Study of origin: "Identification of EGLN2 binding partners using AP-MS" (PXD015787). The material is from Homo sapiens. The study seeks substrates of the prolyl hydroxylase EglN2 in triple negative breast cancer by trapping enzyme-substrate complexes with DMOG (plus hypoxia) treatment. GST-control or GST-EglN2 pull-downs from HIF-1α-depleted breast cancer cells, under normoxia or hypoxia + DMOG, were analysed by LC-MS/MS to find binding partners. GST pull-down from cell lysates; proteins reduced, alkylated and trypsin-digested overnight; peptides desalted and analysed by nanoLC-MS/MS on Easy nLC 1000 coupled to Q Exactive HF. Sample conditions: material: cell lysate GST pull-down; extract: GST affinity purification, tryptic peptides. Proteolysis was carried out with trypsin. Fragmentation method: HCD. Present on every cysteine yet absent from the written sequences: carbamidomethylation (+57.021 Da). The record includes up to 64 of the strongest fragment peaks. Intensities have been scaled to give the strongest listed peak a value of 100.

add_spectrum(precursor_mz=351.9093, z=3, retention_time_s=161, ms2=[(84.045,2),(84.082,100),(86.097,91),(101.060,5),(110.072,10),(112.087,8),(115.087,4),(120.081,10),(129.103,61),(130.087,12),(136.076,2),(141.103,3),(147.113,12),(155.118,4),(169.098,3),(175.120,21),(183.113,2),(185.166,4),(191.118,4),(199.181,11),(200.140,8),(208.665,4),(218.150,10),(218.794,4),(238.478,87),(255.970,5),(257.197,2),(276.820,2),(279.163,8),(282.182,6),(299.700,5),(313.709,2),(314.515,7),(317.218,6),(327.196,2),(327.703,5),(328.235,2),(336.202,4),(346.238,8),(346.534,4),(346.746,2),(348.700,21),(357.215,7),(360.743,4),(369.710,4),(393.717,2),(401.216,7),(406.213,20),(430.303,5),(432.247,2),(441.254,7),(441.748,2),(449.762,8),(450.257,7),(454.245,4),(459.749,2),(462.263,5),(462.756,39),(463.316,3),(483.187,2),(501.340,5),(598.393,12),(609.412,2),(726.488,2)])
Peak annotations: K-NH3 immonium = 84.082 | L/I immonium = 86.097 | y1-H2O = 129.103 | y1-NH3 = 130.087 | y1 = 147.113 | b2-NH3 = 183.113 | b2 = 200.140 | y2 = 218.150 | int PAL = 282.182 | y6(2+) = 299.700 | y3 = 317.218 | b3 = 328.235 | p-NH3(3+) = 346.238 | b7-NH3(2+) = 360.743 | y4 = 430.303 | y9(2+) = 463.316 | y5 = 501.340 | y6 = 598.393 | y7 = 726.488
Plausible peptides:
* KAKKPALVAK, 0.99
Modifications: none
Formula: C49H92N14O11
Calculated mass: 1052.7070 Da
Precursor mass error: -0.9 ppm
Explained intensity: 49%
Neutral mass: 1052.706 Da